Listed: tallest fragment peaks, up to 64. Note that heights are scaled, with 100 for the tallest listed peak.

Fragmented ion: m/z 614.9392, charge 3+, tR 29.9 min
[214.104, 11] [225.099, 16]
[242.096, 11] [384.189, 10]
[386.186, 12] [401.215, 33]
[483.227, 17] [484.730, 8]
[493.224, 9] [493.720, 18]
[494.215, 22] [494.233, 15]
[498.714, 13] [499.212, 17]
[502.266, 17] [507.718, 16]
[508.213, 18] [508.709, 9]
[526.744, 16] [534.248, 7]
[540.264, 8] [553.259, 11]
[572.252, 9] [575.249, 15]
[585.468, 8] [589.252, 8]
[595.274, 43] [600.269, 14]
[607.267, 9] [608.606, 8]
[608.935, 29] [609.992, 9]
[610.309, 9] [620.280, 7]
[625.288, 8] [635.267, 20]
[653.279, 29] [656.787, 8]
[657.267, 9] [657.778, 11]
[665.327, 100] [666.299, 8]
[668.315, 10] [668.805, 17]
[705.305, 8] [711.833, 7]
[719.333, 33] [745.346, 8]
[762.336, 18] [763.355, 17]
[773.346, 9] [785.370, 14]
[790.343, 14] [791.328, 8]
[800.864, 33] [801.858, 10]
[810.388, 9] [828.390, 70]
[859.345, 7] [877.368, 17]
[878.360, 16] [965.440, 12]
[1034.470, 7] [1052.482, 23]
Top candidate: [-17.0265]-QMYTFHSHYYTPER
Posterior probability: 0.99
Molecular formula: C85H111N21O24S
Monoisotopic mass: 1841.7832 Da
Bonds covered: 10 of 13
Observed mass: 1841.796 Da
Identified fragments:
int HS	225.10
y3-NH3	384.19
int TFH	386.19
y3	401.22
y7++	483.23
y4	502.27
b8++	508.21
y8++	526.74
y12+++	534.25
y9++	595.27
p-H2O+++	608.94
y5	665.33
y10++	668.81
y11++	719.33
b6	791.33
y12++	800.86
y6-H2O	810.39
y6	828.39
b7	878.36
y7	965.44
y8-H2O	1034.47
y8	1052.48

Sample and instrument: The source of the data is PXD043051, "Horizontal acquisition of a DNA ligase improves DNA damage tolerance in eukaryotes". This one is from Adineta vaga. Experimental condition: material: whole animal soluble protein extract. The peptides result from digestion with trypsin. The peptides were measured on timsTOF Pro.